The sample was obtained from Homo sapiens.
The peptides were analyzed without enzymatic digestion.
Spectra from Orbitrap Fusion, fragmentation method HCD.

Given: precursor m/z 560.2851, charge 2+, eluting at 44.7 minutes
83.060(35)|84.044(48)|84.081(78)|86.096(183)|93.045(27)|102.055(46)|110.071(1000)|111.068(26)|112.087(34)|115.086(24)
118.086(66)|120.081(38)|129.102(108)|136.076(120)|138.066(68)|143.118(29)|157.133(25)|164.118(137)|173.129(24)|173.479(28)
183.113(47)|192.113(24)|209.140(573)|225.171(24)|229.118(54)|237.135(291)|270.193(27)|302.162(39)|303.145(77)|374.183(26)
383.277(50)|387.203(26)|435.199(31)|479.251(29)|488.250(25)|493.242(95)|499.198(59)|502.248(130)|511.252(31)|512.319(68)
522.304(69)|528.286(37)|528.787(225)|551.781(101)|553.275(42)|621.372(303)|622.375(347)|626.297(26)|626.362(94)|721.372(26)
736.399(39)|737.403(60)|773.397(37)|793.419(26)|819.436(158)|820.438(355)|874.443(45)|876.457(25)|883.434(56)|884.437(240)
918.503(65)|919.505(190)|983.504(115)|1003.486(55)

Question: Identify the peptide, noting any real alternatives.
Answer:
1) HVM[+15.9949]DYRALV (prob. 98%)

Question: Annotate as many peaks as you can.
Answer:
- imm(L/I), 86.096
- imm(H), 110.071
- imm(R-NH3), 112.087
- y1, 118.086
- imm(Y), 136.076
- a2, 209.140
- b2, 237.135
- b4-CH4SO, 435.199
- b4, 499.198
- precursor-CH4SO++, 528.286
- y5, 621.372
- y6, 736.399
- y7-CH4SO, 819.436
- y7, 883.434
- y8-CH4SO, 918.503
Likely co-fragmented peptide: RLLENM[+15.9949]TEV [z=2] - b2 270.193, b3 383.277, b4 512.319, b5 626.362, b6 773.397, b7 874.443, b8 1003.486